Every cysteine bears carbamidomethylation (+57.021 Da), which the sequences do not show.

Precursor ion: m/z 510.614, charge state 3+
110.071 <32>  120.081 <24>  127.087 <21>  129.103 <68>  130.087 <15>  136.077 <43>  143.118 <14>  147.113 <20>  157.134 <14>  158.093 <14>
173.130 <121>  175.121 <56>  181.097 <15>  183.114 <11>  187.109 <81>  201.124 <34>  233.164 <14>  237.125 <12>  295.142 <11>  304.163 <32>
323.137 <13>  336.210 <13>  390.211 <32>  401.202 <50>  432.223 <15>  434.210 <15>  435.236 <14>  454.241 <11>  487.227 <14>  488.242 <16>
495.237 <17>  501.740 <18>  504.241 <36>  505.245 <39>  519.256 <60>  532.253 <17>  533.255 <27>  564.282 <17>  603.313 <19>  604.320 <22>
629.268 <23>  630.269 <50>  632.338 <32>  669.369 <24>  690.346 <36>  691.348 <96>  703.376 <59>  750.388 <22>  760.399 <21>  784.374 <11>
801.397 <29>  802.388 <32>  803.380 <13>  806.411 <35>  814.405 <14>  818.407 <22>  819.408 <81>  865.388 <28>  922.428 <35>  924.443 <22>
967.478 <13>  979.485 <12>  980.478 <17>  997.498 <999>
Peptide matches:
- KKEEALQALSQER - very likely, 90%
Modifications: none; Elemental formula: C64H112N20O23; Calculated mass: 1528.8209 Da; Backbone bonds with an ion: 7 of 12; Source protein: Pleckstrin homology-like domain family B member 3 (PHLDB3, Q6NSJ2); Order not fixed by the main ion series: E3-Q7
Peak annotations: b2++ at 129.103, y1-NH3+ at 158.093, y1+ at 175.121, y2+ at 304.163, y3+ at 432.223, y4+ at 519.256, y5+ at 632.338, b12-H2O++ at 669.369, y6+ at 703.376, y7-NH3+ at 814.405
Probable co-eluting peptide: SLQSVAEER/2 at m/z 509.76, with b2+ at 201.124, y4+ at 504.241, y5+ at 603.313, y6+ at 690.346, y7+ at 818.407

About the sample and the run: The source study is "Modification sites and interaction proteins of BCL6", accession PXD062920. Source organism: Homo sapiens. Recorded for this sample: material: BCL6 immunocomplex gel band; extract: BCL6 immunoprecipitation, in-gel trypsin digest; treatment: bait: BCL6. Proteins were subjected to digestion with trypsin. The instrument was Orbitrap Fusion Lumos, and the fragmentation method was HCD.